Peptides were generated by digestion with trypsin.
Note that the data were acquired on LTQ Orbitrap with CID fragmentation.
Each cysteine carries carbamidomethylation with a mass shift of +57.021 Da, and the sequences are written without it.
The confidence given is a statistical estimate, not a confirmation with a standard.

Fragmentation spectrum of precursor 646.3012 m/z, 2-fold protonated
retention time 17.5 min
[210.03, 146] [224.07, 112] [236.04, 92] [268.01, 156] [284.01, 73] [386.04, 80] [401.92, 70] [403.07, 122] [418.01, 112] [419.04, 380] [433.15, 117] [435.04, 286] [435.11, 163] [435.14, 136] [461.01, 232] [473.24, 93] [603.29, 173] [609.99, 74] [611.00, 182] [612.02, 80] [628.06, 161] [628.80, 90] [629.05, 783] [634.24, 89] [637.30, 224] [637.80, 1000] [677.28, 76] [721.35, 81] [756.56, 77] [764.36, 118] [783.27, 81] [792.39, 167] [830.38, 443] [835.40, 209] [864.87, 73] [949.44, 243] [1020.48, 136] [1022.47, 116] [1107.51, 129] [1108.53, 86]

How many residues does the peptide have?
A total of 11 residues.

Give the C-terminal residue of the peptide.
K, that is, lysine.

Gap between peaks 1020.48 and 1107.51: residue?
The difference is 87.03, which corresponds to serine (S), residue mass 87.03.

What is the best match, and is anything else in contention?
SPSANAQYYYK (99%)

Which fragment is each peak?
m/z 473.24: y(3)
m/z 637.30: prec-H2O^2
m/z 764.36: y(5)
m/z 835.40: y(6)
m/z 949.44: y(7)
m/z 1020.48: y(8)
m/z 1107.51: y(9)

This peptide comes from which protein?
Rqc2 homolog RqcH (rqcH, A0AAN2D5N9), residues 365 to 375; number of other genes with the same peptide: 4.

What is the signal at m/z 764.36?
m/z: 764.36 | Ion: y(5) | Description: the last 5 residues (QYYYK), charge 1+